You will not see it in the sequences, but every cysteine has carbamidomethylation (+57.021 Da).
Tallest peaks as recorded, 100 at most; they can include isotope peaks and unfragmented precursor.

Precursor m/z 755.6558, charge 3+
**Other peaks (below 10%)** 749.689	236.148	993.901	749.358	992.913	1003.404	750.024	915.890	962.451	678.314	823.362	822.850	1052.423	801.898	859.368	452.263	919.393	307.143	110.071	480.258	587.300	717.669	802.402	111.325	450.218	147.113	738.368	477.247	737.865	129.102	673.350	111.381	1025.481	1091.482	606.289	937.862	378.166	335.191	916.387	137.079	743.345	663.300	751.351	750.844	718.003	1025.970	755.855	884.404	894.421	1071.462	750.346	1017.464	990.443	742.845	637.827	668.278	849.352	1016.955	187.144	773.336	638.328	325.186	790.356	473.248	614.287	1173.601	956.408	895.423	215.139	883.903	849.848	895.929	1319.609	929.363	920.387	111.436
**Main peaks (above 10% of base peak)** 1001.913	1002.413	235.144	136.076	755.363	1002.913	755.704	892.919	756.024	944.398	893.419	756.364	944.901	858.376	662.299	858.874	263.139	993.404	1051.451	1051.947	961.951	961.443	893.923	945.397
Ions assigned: 110.071 immonium H | 129.102 y1-H2O | 136.076 immonium Y | 137.079 immonium Y 13C | 147.113 y1 | 235.144 a2 | 236.148 a2 13C | 263.139 b2 | 307.143 y2 | 378.166 b3 | 477.247 y4 | 606.289 y5 | 614.287 y10++ | 668.278 y17+++ | 678.314 y11++ | 742.845 y12++ | 743.345 y6 | 822.850 y13++ | 849.352 y14-H2O++ | 849.848 y14-H2O++ 13C | 858.376 y14++ | 858.874 y14++ 13C | 859.368 y14++ 13C2 | 915.890 y15++ | 916.387 y15++ 13C | 944.398 y16++ | 944.901 y16++ 13C | 945.397 y16++ 13C2 | 956.408 y8-H2O | 992.913 y17-H2O++ | 993.404 y17-NH3++ | 993.901 y17-NH3++ 13C | 1001.913 y17++ | 1002.413 y17++ 13C | 1002.913 y17++ 13C2 | 1051.451 y18++ | 1051.947 y18++ 13C | 1071.462 y9
Top candidate: YVDGDACEQRPCAHEGLCK - almost certain, 99%
Modified residues: only the fixed ones; Molecular formula: C91H141N29O33S3; Precursor mass error: +2.1 ppm; Matched intensity: 57%; Backbone bonds with an ion: 15 of 18; Residues the ladder does not order: P11-A13, G16-L17
Probably mixed in: LTQHPRPDVETAEQPDDSTK, charge 3, m/z 755.37; its peaks: 215.139 b2 | 335.191 y3 | 450.218 y4 | 480.258 b4 | 662.299 y6 | 790.356 y7 | 990.443 y9 | 1091.482 y10 | 1173.601 b10

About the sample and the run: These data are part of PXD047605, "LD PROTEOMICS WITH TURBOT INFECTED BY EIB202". This sample is of Scophthalmus maximus origin. Sample details: material: liver lipid droplets; time: 48 hours post-injection; treatment: PBS injection (control). The digestion used trypsin. Precursors were fragmented using HCD; instrument: Q Exactive HF.